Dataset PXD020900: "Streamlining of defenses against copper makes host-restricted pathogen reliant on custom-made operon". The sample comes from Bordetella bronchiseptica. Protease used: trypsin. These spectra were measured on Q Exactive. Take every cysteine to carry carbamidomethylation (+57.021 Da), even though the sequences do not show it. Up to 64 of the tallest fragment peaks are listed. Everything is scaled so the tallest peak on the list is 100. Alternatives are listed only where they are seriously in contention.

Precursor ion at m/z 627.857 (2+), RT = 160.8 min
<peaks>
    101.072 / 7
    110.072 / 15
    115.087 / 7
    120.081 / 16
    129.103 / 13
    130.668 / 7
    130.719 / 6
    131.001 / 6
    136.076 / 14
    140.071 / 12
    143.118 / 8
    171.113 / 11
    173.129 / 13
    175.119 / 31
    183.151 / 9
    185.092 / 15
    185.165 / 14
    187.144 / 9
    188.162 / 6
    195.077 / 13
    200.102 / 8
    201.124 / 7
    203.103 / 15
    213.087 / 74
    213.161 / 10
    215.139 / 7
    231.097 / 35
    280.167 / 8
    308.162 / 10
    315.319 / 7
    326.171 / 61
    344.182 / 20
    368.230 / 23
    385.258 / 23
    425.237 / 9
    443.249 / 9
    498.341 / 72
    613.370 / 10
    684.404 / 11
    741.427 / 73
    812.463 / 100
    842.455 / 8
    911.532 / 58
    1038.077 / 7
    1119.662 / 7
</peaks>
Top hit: ETIVAGADLPLR 0.99
Modifications: none
Molecular formula: C55H95N15O18
Intensity explained: 76%
Source protein: Serine--tRNA ligase (serS, Q7WCM7)
Protein positions: 269-280
Order taken from the database: E1-T2, P10-L11
Marked peaks:
- 812.463: y8
- 213.087: b2-18
- 741.427: y7
- 498.341: y4
- 326.171: b3-18
- 911.532: y9
- 231.097: b2
- 175.119: y1
- 368.230: y3-17
- 385.258: y3
- 344.182: b3
- 203.103: a2
- 185.165: int(IV-28)
- 171.113: int(VA)
- 684.404: y6
- 613.370: y5
- 213.161: int(IV)
- 187.144: int(TI-28)
- 443.249: b4
- 425.237: b4-18
- 143.118: int(VA-28)
- 200.102: int(AGA)
- 215.139: int(TI)